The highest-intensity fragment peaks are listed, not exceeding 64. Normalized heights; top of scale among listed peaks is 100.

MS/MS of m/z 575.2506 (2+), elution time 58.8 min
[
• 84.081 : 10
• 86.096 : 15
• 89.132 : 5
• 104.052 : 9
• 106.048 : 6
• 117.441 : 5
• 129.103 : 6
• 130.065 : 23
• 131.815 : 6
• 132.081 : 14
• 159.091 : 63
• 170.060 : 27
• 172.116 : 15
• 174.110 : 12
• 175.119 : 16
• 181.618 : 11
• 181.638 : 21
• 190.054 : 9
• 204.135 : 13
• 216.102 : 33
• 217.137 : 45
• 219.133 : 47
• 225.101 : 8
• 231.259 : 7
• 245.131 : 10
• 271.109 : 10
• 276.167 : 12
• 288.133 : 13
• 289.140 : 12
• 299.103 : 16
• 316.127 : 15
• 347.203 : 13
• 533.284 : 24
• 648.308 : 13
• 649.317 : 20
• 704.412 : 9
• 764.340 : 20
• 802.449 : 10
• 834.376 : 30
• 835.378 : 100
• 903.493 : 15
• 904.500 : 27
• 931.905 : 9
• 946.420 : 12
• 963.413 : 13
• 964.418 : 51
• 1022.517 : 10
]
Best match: WEADDWATR
Probability: 0.99
Not ruled out: nothing close
Modified residues: none
Molecular formula: C51H68N14O17
Monoisotopic mass: 1148.4887 Da
Precursor error: -1.8 ppm
Matched intensity: 24%
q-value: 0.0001
Measured neutral mass: 1148.487 Da
Cleavage: one end was not made by the enzyme
Residues the ladder does not order: A3-D4
Interpreted peaks:
[
• 84.081 : 10 ?
• 86.096 : 15 ?
• 89.132 : 5 ?
• 104.052 : 9 ?
• 106.048 : 6 ?
• 117.441 : 5 ?
• 129.103 : 6 ?
• 130.065 : 23 ?
• 131.815 : 6 ?
• 132.081 : 14 ?
• 159.091 : 63 W immonium
• 170.060 : 27 ?
• 172.116 : 15 ?
• 174.110 : 12 ?
• 175.119 : 16 y1
• 181.618 : 11 ?
• 181.638 : 21 ?
• 190.054 : 9 ?
• 204.135 : 13 ?
• 216.102 : 33 ?
• 217.137 : 45 ?
• 219.133 : 47 ?
• 225.101 : 8 ?
• 231.259 : 7 ?
• 245.131 : 10 ?
• 271.109 : 10 ?
• 276.167 : 12 y2
• 288.133 : 13 a2
• 289.140 : 12 ?
• 299.103 : 16 ?
• 316.127 : 15 b2
• 347.203 : 13 y3
• 533.284 : 24 y4
• 648.308 : 13 y5
• 649.317 : 20 ?
• 704.412 : 9 ?
• 764.340 : 20 ?
• 802.449 : 10 ?
• 834.376 : 30 y7
• 835.378 : 100 ?
• 903.493 : 15 ?
• 904.500 : 27 ?
• 931.905 : 9 ?
• 946.420 : 12 ?
• 963.413 : 13 y8
• 964.418 : 51 ?
• 1022.517 : 10 ?
]

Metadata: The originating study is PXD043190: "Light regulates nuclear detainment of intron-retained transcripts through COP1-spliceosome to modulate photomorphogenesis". The biological material was derived from Arabidopsis thaliana. Cleavage enzyme: trypsin. Fragmentation: HCD; instrument: Orbitrap Fusion.